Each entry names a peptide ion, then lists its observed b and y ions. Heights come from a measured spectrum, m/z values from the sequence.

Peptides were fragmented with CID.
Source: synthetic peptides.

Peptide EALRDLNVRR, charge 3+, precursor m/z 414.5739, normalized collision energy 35
175.119;9(y1) 201.087;1(b2) 215.648;2(y3++) 272.669;2(y4++) 314.171;2(b3) 329.211;100(y5++) 331.220;1(y2) 386.725;8(y6++) 406.717;2(b7++) 430.288;1(y3)
456.251;6(b8++) 470.272;2(b4) 521.317;2(y8++) 534.301;13(b9++) 544.331;3(y4) 556.836;2(y9++) 585.299;28(b5)

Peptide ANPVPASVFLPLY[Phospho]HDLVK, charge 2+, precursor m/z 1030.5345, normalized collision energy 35
359.265;3(y3) 382.208;8(b4) 474.292;1(y4) 479.261;2(b5) 550.298;2(b6) 589.305;1(y9++) 611.351;3(y5) 637.330;2(b7) 662.839;1(y10++) 712.373;2(y11++)
736.399;7(b8) 755.889;4(y12++) 791.407;4(y13++) 793.892;4(b14++) 839.934;100(y14++) 851.405;4(b15++) 854.381;6(y6) 883.467;10(b9) 889.468;7(y15++) 907.948;3(b16++)
937.994;68(y16++) 957.482;10(b17++) 967.465;7(y7) 995.016;12(y17++) 996.551;20(b10) 1064.518;67(y8) 1093.604;2(b11) 1177.602;26(y9) 1206.688;2(b12) 1324.670;30(y10)
1423.739;11(y11) 1449.718;3(b13) 1510.771;7(y12) 1581.808;7(y13) 1586.777;2(b14) 1678.860;73(y14) 1701.804;3(b15) 1814.888;1(b16) 1913.956;2(b17)

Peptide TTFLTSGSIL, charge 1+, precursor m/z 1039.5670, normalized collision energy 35
463.255;5(b4) 476.271;5(y5) 564.303;10(b5) 577.319;17(y6) 651.335;5(b6) 690.403;27(y7) 708.356;15(b7) 795.388;32(b8) 837.472;10(y8) 908.472;100(b9)

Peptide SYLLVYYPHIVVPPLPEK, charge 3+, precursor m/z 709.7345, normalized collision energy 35
243.650;4(y4++) 251.103;12(b2) 276.155;1(y2) 340.703;2(y6++) 364.187;18(b3) 373.208;3(y3) 390.237;3(y7++) 439.771;4(y8++) 477.271;13(b4) 486.292;1(y4)
496.313;3(y9++) 564.842;9(y10++) 568.792;5(b9++) 576.339;20(b5) 583.345;4(y5) 613.369;20(y11++) 625.334;8(b10++) 674.869;11(b11++) 680.398;18(y6) 694.900;54(y12++)
724.403;3(b12++) 739.403;11(b6) 772.929;4(b13++) 776.432;100(y13++) 779.466;7(y7) 821.456;7(b14++) 825.966;93(y14++) 877.998;9(b15++) 878.535;3(y8) 882.508;63(y15++)
902.466;11(b7) 926.524;8(b16++) 939.050;52(y16++) 991.045;6(b17++) 991.619;5(y9) 999.519;4(b8) 1020.582;1(y17++) 1136.578;5(b9) 1225.730;1(y11) 1249.662;2(b10)

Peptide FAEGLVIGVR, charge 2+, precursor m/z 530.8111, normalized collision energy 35
175.119;14(y1) 219.113;34(b2) 272.184;6(y5++) 274.187;12(y2) 328.726;3(y6++) 331.209;64(y3) 348.155;21(b3) 357.237;2(y7++) 405.177;7(b4) 421.758;10(y8++)
444.293;78(y4) 457.277;9(y9++) 518.261;36(b5) 543.361;100(y5) 617.329;45(b6) 656.445;19(y6) 713.467;74(y7) 730.413;39(b7) 787.435;11(b8) 842.509;81(y8)
886.503;13(b9) 913.547;8(y9)